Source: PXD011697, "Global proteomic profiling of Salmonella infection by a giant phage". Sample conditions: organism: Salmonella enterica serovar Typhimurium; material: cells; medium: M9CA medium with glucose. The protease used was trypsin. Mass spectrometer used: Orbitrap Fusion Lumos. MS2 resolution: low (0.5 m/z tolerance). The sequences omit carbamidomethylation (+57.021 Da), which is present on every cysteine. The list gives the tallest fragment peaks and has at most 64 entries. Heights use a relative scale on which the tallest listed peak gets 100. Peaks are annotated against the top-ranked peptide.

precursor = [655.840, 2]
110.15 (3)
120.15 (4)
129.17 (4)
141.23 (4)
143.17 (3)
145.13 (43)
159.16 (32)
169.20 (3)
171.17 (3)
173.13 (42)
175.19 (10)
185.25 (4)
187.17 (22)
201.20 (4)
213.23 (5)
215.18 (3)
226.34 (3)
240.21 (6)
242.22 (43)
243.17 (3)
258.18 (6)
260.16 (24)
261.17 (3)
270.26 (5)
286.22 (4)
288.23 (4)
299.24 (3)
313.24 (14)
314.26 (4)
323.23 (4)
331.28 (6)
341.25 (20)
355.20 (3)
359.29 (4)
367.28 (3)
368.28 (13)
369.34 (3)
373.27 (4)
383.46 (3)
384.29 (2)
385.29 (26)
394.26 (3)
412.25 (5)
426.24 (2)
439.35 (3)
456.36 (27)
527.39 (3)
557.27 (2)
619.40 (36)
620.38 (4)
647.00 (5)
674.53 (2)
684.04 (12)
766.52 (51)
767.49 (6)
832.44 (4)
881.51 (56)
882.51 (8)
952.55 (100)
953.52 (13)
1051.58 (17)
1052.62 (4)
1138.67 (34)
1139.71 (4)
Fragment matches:
imm. F	120.15
a(2)	145.13
b(2)	173.13
y(1)	175.19
b(3)-18	242.22
b(3)	260.16
y(2)-18	270.26
y(2)	288.23
a(4)	331.28
b(4)-18	341.25
b(4)	359.29
y(3)-18	367.28
y(3)-17	368.28
y(3)-17 iso1	369.34
y(3)	385.29
b(5)-18	412.25
y(4)-17	439.35
y(4)	456.36
b(6)-18	527.39
y(5)	619.40
y(5) iso1	620.38
prec-18(2+)	647.00
y(6)	766.52
y(6) iso1	767.49
y(7)	881.51
y(7) iso1	882.51
y(8)	952.55
y(8) iso1	953.52
y(9)	1051.58
y(9) iso1	1052.62
y(10)	1138.67
y(10) iso1	1139.71
Likeliest peptide: TASVADFYAPIR (99%)
Elemental formula: C60H91N15O18; Intensity explained: 78%; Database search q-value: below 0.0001; Observed mass: 1309.665 Da; Order not shown by the fragments: T1-A2